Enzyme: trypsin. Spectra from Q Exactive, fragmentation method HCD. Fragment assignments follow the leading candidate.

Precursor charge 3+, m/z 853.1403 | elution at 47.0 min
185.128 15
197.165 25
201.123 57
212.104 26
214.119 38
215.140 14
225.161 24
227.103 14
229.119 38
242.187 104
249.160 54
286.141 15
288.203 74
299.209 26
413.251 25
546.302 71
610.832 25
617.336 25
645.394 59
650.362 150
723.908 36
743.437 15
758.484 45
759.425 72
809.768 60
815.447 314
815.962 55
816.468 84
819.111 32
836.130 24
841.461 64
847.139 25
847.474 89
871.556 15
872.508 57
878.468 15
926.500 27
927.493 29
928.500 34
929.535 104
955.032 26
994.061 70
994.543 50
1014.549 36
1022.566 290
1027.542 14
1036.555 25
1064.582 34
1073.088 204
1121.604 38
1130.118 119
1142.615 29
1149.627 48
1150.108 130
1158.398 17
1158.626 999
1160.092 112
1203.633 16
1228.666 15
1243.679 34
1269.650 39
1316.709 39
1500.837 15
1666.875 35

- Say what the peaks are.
  650.362 y5
878.468 y7 +LD
546.302 y9^2+ +GR
610.832 y10^2+ +E
723.908 y12^2+ +LL
759.425 y13^2+ +A
815.962 y14^2+ +L
872.508 y15^2+ +L
929.535 y16^2+ +N
994.061 y17^2+ +E
1022.566 y18^2+ +G
1073.088 y19^2+ +T
1130.118 y20^2+ +N
1158.626 y21^2+ +G
815.447 y22^3+ +K
242.187 b2 +LK
299.209 b3 +G
413.251 b4 +N
927.493 b9
1316.709 y11-NH3
1500.837 y13-NH3
1064.582 y19-NH3^2+
1121.604 y20-NH3^2+
1149.627 y21-H2O^2+
1150.108 y21-NH3^2+
225.161 b2-NH3
847.139 precursor-H2O^3+
847.474 precursor-NH3^3+
185.128 int LA
201.123 int LD-CO
214.119 int NV
229.119 int LD
816.468 y14^2+ M+1
928.500 b9 M+1

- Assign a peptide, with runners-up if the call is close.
  LKGNTGENLLALLEGRLDNVVYR (confidence 99%)